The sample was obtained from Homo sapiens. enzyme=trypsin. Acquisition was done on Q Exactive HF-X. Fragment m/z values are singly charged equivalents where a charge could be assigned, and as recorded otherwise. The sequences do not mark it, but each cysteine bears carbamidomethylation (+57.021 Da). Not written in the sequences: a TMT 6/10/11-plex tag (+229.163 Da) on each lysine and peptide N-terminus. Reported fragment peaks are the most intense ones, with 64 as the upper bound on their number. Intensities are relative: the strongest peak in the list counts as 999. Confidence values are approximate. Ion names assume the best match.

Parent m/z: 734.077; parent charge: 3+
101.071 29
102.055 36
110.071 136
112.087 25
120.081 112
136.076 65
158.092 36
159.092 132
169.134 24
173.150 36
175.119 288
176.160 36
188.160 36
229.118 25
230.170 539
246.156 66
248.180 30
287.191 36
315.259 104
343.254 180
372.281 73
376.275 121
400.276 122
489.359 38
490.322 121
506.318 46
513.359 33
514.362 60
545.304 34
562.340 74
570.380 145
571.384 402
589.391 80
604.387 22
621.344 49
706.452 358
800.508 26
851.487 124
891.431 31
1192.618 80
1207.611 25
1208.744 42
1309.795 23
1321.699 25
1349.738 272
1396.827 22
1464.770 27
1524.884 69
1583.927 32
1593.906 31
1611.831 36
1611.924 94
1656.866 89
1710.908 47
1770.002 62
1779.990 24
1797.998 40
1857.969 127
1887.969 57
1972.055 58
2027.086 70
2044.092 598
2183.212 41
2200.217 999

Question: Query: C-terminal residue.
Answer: Residue: arginine (R).

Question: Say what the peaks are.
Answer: y1+ +R 175.12 | y7+ 891.43 | y9+ +KT 1349.74 | y10+ +D 1464.77 | y11+ +F 1611.83 | y12+ +V 1710.91 | y13+ +F 1857.97 | b1+ +L 343.25 | b2+ +F 490.32 | b3+ +V 589.39 | b5+ +FD 851.49 | b6+ +K 1208.74 | b7+ +T 1309.80 | b8+ +S 1396.83 | b9+ +Q 1524.88 | b10+ +S 1611.92 | b11+ +W 1798.00 | y1-NH3+ 158.09 | b3-H2O+ 571.38 | b10-H2O+ 1593.91 | b11-H2O+ 1779.99 | a1+ 315.26 | a10+ 1583.93 | a11+ 1770.00 | prec+ 2200.22 | imm. Q 101.07 | imm. E 102.06 | imm. R-NH3 112.09 | imm. F 120.08 | imm. W 159.09 | whole tag 230.17

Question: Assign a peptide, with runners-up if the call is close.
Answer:
#1 LFVFDKTSQSWVER: near certain

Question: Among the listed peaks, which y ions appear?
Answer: y1, y7, y9, y10, y11, y12 and y13.